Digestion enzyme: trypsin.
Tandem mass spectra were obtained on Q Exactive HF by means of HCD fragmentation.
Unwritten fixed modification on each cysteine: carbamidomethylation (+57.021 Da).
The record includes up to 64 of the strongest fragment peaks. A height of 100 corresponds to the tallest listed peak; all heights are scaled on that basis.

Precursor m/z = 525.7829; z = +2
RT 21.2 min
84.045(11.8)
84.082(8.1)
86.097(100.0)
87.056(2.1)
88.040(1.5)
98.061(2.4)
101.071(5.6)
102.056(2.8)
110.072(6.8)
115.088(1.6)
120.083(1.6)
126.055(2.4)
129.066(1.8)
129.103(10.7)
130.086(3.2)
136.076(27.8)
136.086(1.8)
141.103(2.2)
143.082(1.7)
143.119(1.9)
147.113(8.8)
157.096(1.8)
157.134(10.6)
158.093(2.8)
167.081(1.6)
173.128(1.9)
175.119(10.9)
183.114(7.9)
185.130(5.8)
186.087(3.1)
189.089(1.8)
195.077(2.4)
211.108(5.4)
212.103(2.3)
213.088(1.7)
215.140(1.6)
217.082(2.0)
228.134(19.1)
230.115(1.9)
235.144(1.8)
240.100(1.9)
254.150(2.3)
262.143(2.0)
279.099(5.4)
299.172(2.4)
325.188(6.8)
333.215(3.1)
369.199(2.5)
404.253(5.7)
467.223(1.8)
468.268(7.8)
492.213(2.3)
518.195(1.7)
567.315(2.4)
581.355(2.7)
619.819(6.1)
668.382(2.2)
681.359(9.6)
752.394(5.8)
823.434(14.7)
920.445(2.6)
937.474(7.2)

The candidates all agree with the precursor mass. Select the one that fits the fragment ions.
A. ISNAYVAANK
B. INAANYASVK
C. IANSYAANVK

B fits best.

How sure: near certain, 99%
Fragment ions: 147.11 -> y1 +K | 333.22 -> y3 +SV | 404.25 -> y4 +A | 567.32 -> y5 +Y | 681.36 -> y6 +N | 752.39 -> y7 +A | 823.43 -> y8 +A | 937.47 -> y9 +N | 228.13 -> b2 +IN | 299.17 -> b3 +A | 129.10 -> y1-H2O | 130.09 -> y1-NH3 | 920.45 -> y9-NH3 | 211.11 -> b2-NH3 | 467.22 -> b5-NH3 | 115.09 -> internal AA-CO | 143.08 -> internal AA | 158.09 -> internal NA-CO | 186.09 -> internal NA | 84.08 -> K-NH3 immonium | 86.10 -> L/I immonium | 87.06 -> N immonium | 136.08 -> Y immonium